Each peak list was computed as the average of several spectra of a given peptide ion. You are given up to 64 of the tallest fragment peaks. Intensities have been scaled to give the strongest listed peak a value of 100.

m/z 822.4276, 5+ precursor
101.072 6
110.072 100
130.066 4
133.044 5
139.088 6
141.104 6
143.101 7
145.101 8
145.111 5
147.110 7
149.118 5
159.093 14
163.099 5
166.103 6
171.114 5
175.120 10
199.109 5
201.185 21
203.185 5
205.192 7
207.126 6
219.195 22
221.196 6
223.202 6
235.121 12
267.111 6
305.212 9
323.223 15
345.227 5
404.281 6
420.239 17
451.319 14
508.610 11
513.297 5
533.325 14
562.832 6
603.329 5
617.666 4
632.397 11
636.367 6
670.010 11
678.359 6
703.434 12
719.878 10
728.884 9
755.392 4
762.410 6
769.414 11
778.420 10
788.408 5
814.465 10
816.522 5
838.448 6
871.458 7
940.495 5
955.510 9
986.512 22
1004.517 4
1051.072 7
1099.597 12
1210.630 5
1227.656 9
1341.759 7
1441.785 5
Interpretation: [iTRAQ8plex]-DIVAIGC[Carbamidomethyl]HGQTVWHEPTGVAPHTLQIGDNNQIVAR, 99%
Modified residues: an iTRAQ 8-plex tag on the N-terminus and carbamidomethylation on C7
Chemical formula: C172[13C]7H283N54[15N]O54S
Share of listed intensity explained: 62%
Bond coverage: 18 of 34
Species: Escherichia coli
Order taken from the database: G6-G9, H14-E15, P16-A20, P21-H22, T23-Q25, G27-D28, N29-I32, V33-A34
Ions assigned:
- 110.07: imm. H
- 986.51: y9
- 420.24: b1
- 159.09: imm. W
- 533.33: b2
- 703.43: b4
- 235.12: int PH
- 1099.60: y10
- 632.40: b3
- 670.01: b15+++
- 769.41: b12-H2O++
- 719.88: b11-H2O++
- 778.42: b12++
- 175.12: y1
- 814.47: y7
- 305.21: intact tag
- 1227.66: b9
- 728.88: b11++
- 1051.07: y20++
- 871.46: b13++
- 207.13: int PH-CO
- 838.45: y15++
- 267.11: int HE
- 101.07: imm. Q
- 678.36: b10++
- 1210.63: y11-NH3
- 345.23: y3
- 133.04: imm. C(cam)
- 199.11: int PT
- 1441.79: y13
- 171.11: int VA
- 816.52: b5
- 1004.52: b15++

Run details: The sample comes from Escherichia coli. Fragmentation = HCD.